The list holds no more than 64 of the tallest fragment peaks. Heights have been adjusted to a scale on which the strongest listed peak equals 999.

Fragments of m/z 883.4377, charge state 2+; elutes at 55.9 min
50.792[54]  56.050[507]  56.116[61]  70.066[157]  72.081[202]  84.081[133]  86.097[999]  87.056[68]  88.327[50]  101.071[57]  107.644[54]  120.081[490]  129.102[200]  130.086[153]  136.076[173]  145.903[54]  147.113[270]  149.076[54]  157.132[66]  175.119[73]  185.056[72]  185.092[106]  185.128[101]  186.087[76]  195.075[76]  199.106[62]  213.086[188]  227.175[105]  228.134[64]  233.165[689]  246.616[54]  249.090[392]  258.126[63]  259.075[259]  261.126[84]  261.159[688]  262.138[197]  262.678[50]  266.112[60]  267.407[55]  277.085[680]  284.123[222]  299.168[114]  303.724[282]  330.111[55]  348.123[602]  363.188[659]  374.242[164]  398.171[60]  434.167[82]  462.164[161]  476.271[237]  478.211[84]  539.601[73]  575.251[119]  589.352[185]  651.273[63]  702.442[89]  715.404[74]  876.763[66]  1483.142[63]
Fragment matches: 147.113 is y1 +K; 262.138 is y2 +D; 363.188 is y3 +T; 476.271 is y4 +I; 589.352 is y5 +L; 702.442 is y6 +I; 277.085 is b2 +M(ox)E; 348.123 is b3 +A; 462.164 is b4 +N; 575.251 is b5 +L; 129.102 is y1-H2O; 130.086 is y1-NH3; 213.086 is b2-CH4SO; 259.075 is b2-H2O; 284.123 is b3-CH4SO; 330.111 is b3-H2O; 398.171 is b4-CH4SO; 249.090 is a2; 186.087 is AN internal; 227.175 is IL internal; 228.134 is NL internal; 70.066 is imm. P; 84.081 is imm. K-NH3; 86.097 is imm. L/I; 87.056 is imm. N; 136.076 is imm. Y
Suggested sequence: M(ox)EANLDNPYILITDK
Probability: 0.99
Mods: oxidation on M1; Elemental formula: C77H124N18O27S; Calculated monoisotopic mass: 1764.8604 Da; Share of listed intensity explained: 57%; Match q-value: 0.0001; Source protein: Chaperonin GroEL (groEL, A0A3F3GZF0); Residues: 209-223; Species: Fructobacillus tropaeoli

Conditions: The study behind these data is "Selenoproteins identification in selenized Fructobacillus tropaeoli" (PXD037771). Species sampled: Fructobacillus tropaeoli. Conditions of this sample: strain: CRL 2034; material: cell-free extract; medium: MRSf; time: 24 h growth; extract: size-exclusion chromatography selenium peak fraction, trypsin digest. The peptides result from digestion with trypsin. Spectra from Q Exactive HF, fragmentation method HCD.